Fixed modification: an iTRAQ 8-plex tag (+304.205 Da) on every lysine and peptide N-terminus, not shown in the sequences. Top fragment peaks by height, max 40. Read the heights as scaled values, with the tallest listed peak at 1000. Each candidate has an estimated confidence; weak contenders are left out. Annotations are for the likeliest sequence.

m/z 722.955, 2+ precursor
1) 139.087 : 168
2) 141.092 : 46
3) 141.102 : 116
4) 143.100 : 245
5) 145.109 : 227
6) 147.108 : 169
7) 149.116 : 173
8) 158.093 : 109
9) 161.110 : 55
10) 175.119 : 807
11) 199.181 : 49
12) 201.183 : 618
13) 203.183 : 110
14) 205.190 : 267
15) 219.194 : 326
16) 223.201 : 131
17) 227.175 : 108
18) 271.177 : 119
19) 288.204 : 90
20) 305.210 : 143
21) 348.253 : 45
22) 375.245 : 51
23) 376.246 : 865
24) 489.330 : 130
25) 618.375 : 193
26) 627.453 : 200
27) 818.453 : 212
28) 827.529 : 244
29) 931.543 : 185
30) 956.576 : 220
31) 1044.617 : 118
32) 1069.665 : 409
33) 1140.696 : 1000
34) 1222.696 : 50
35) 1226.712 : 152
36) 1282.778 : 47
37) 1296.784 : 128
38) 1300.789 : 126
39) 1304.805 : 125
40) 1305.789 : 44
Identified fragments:
- 175.12: y1 +R
- 288.20: y2 +L
- 627.45: y5 +LLL
- 827.53: y7 +AE
- 956.58: y8 +E
- 1069.67: y9 +L
- 376.25: b1 +A
- 489.33: b2 +L
- 618.38: b3 +E
- 818.45: b5 +AE
- 931.54: b6 +L
- 1044.62: b7 +L
- 158.09: y1-NH3
- 271.18: y2-NH3
- 348.25: a1
- 199.18: internal LL-CO
- 227.18: internal LL
- 305.21: tag ion
Interpretation: ALEAELLLLR 0.99
Modifications: only the fixed ones | Formula: C59[13C]7H117N16[15N]O18 | Share of listed intensity explained: 49% | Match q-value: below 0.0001

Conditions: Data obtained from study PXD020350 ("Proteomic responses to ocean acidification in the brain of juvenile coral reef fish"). The sample derives from Acanthochromis polyacanthus. The study examines how elevated CO2 (short-term, long-term developmental and inter-generational exposure) affects the brain proteome of 5-week-old juvenile spiny damselfish whose parents were either behaviourally sensitive or tolerant to elevated CO2. Pools of three brains per treatment and parental phenotype were labelled with iTRAQ 8-plex, giving two experiments (two family lines) each mixing four CO2 treatments for two parental phenotypes. Recorded for this sample: material: whole brain; time: juvenile, 5 weeks old; extract: protein, tryptic peptides, SCX fractionated; mixed channels: control and elevated CO2 (short-term, long-term, inter-generational) for sensitive and tolerant parental phenotypes. Enzymatic digestion was performed using trypsin. Instrument: Q Exactive HF.